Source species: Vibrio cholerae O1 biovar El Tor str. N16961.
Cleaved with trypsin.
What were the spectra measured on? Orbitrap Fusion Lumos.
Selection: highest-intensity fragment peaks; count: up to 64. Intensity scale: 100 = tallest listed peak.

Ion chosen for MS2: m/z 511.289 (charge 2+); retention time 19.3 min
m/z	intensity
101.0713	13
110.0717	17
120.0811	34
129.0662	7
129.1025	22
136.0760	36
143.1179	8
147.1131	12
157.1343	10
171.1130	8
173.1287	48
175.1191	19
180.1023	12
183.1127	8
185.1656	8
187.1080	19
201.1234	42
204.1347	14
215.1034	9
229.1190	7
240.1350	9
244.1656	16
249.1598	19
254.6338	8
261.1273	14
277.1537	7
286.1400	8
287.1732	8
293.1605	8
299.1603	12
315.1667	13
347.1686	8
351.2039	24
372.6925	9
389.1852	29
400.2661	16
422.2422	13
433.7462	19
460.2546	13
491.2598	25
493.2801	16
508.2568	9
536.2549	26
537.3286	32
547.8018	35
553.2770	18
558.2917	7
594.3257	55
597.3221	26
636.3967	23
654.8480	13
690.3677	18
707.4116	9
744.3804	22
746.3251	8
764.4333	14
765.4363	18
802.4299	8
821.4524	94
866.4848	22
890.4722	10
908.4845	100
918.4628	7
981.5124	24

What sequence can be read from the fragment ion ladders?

The precursor appears at m/z 511.289 with charge 2+; its neutral mass is 1020.563 Da.

With water plus a proton (19.018) as the starting point, the y ladder from the C-terminus reads:
y1 147.1131: +128.0953 = K
y2 204.1347: +57.0216 = G
y3 351.2039: +147.0692 = F
y4 422.2422: +71.0383 = A
y5 493.2801: +71.0379 = A
y6 594.3257: +101.0456 = T
y7 707.4116: +113.0859 = L/I
y8 764.4333: +57.0217 = G
y9 821.4524: +57.0191 = G
y10 908.4845: +87.0321 = S
Spacing between the final y ion and MH+: 113.09 = L/I

b-ion series, N-terminus onward, starting at 1.007 (a proton):
b2 201.1234: +200.1161 = a mass that would fit L/I + S, or T + V
b 315.1667: +114.0433 = possibly N, or G + G

matched_peptide = LSGGITAAFGK; calculated_mass = 1020.560 Da. Telling L from I takes more than these masses.

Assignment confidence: secure, 99%
Peak assignments: 120.08: F immonium, 129.10: y_1-H2O, 143.12: internal GI-CO, 147.11: y_1, 171.11: internal GI, 173.13: a_2, 183.11: b_2-H2O, 187.11: y_2-NH3, 201.12: b_2, 204.13: y_2, 240.14: b_3-H2O, 287.17: a_4, 315.17: b_4, 351.20: y_3, 422.24: y_4, 493.28: y_5, 594.33: y_6, 707.41: y_7, 764.43: y_8, 821.45: y_9, 890.47: y_10-H2O, 908.48: y_10